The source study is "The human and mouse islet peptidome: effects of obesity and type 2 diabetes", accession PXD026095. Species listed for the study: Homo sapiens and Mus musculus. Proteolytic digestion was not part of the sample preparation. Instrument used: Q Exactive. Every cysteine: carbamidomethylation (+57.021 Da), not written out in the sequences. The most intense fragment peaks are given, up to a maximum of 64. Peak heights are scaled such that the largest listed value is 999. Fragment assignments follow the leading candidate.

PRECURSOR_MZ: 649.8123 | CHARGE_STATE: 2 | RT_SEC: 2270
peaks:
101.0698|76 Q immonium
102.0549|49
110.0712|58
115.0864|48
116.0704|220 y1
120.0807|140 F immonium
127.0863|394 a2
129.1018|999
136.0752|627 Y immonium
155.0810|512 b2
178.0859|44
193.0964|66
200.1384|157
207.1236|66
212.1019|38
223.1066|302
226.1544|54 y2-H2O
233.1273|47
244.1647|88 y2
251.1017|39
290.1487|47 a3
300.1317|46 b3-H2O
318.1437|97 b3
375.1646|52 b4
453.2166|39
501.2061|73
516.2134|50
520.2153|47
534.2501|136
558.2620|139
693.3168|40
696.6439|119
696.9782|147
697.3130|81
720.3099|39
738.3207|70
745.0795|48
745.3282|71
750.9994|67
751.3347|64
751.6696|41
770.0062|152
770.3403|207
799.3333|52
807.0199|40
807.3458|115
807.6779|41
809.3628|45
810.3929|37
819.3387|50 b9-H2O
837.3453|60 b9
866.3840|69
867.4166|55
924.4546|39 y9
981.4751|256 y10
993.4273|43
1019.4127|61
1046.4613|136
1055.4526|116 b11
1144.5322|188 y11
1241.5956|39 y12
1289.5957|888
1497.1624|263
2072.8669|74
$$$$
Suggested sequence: GPYGGGGQYFAKP, 99%
PTMs: none
Calculated monoisotopic mass: 1297.6091 Da
Measured neutral mass: 1297.610 Da
Stretches of unproven order: G5-Y9, F10-A11